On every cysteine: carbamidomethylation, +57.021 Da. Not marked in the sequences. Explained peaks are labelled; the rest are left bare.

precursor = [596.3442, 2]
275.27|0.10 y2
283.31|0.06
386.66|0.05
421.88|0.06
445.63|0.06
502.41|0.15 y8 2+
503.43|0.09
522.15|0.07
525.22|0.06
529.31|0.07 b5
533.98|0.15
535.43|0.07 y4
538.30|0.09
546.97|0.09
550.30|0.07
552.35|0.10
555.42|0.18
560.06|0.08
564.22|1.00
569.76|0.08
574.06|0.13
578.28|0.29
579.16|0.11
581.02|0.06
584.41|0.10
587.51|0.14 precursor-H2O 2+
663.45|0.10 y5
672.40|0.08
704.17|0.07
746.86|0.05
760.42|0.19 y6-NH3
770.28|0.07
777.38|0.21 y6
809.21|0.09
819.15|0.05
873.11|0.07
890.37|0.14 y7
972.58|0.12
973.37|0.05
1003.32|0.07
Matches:
#1 STLINKLM(ox)QK [0.99]
Mods: oxidation on M8
Chemical formula: C51H94N14O16S
Calculated mass: 1190.6693 Da
Error: +3.8 ppm
Cleavages seen: 6 of 9
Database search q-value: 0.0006
Observed mass: 1190.674 Da
Order not shown by the fragments: S1-T2, L7-M8, Q9-K10

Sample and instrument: Taxonomy: Trichococcus patagoniensis. Sample conditions: strain: DSM 18806T; material: cells; treatment: growth at 30 °C; extract: French press lysate, in-gel tryptic digest; fraction: gel slice c. Proteolysis was carried out with trypsin. The instrument was LTQ Orbitrap, and the fragmentation method was CID. Fragment tolerance: 0.5 m/z.